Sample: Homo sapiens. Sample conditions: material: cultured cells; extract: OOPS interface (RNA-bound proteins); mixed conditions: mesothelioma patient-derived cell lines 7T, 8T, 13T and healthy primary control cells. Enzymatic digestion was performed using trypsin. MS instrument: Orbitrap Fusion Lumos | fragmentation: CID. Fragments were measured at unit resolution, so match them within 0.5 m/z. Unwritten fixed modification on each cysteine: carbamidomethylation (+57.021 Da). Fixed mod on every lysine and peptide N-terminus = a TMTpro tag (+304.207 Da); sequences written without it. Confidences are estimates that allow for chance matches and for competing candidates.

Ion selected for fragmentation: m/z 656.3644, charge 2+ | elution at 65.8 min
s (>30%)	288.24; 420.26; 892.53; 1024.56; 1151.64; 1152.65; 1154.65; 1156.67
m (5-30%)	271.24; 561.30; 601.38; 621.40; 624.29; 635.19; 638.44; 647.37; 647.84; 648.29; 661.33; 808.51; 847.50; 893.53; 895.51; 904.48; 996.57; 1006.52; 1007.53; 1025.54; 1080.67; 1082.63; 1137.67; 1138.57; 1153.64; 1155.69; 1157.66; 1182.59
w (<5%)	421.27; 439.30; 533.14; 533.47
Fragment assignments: 288.24 = y2 +IR; 892.53 = y7; 420.26 = b1 +D; 533.47 = b2 +L; 661.33 = b3 +Q; 808.51 = b4 +F; 895.51 = b5 +S; 1024.56 = b6 +E; 1137.67 = b7 +I; 271.24 = y2-NH3; 1006.52 = b6-H2O; 996.57 = a6; 647.37 = prec-H2O++; 421.27 = b1 13C; 893.53 = y7 13C; 1025.54 = b6 13C; 1138.57 = b7 13C
Candidate peptides:
1. DLQFSEIR [0.99]
Modifications: only the fixed ones
Molecular formula: C52[13C]7H95N13[15N]2O18
Precursor mass error: -1.0 ppm
Intensity explained: 48%
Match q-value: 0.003
Measured neutral mass: 1310.714 Da